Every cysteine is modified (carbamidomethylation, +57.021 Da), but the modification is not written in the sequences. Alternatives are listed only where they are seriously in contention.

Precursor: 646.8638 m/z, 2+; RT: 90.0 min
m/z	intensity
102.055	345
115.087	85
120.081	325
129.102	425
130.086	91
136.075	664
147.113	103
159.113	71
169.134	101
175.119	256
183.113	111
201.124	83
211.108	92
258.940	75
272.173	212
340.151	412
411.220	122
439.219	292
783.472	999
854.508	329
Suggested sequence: (pyro)-QVEVAPVEVALR
How sure: 90%
Bond coverage: 5 of 11 | Measured neutral mass: 1291.713 Da
Fragment ions: 175.119 -> y1, 783.472 -> y7, 854.508 -> y8, 211.108 -> b2, 340.151 -> b3, 439.219 -> b4, 183.113 -> a2, 102.055 -> immonium E

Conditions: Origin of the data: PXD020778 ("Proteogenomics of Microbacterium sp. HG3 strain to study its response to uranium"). organism=Microbacterium sp. Sample conditions: strain: HG3. The proteins underwent trypsin digestion. The spectra were recorded on Q Exactive HF.